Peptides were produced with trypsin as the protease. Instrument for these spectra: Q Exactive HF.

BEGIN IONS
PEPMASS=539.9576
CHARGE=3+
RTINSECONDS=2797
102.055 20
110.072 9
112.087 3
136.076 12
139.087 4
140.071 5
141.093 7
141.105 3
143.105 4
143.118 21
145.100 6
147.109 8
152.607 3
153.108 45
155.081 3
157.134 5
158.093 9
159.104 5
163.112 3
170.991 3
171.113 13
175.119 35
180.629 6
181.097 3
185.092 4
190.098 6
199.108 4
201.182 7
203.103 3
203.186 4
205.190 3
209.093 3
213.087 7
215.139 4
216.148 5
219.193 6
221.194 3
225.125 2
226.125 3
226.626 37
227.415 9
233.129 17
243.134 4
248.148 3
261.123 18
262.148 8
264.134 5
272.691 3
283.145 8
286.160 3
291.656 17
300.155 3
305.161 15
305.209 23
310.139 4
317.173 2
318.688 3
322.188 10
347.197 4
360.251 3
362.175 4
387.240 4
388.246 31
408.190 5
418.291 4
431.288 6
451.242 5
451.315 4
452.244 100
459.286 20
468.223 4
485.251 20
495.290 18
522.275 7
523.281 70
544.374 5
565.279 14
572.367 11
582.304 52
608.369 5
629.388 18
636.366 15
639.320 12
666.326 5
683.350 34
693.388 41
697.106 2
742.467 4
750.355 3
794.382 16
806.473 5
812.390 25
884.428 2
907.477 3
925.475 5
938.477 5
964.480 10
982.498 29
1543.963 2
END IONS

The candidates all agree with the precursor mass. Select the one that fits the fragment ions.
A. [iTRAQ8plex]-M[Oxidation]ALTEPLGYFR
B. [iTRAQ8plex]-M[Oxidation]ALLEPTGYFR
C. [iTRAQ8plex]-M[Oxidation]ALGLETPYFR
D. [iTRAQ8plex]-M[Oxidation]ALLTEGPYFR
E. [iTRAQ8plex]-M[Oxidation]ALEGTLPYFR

[iTRAQ8plex]-M[Oxidation]ALGLETPYFR, choice C. Ion types: b and y; matched: 7 for A, 7 for B, 14 for C, 10 for D and 9 for E.

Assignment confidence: 0.99
Ion assignments: {"102.055": "imm. E", "112.087": "imm. R-NH3", "136.076": "imm. Y", "143.118": "int LG-CO", "158.093": "y1-NH3", "171.113": "int LG", "175.119": "y1", "181.097": "int TP-H2O", "199.108": "int TP", "215.139": "int LE-CO", "225.125": "int LE-H2O", "233.129": "int PY-CO", "243.134": "int LE", "261.123": "int PY", "283.145": "y4-NH3²⁺", "291.656": "y4²⁺", "300.155": "int GLE", "305.161": "y2-NH3", "322.188": "y2", "408.190": "int PYF", "452.244": "b1", "459.286": "b2-CH4SO", "468.223": "y3-NH3", "485.251": "y3", "495.290": "a2", "523.281": "b2", "565.279": "y4-NH3", "572.367": "b3-CH4SO", "582.304": "y4", "608.369": "a3", "629.388": "b4-CH4SO", "636.366": "b3", "666.326": "y5-NH3", "683.350": "y5", "693.388": "b4", "794.382": "y6-H2O", "806.473": "b5", "812.390": "y6", "907.477": "y7-H2O", "925.475": "y7", "964.480": "y8-H2O", "982.498": "y8"}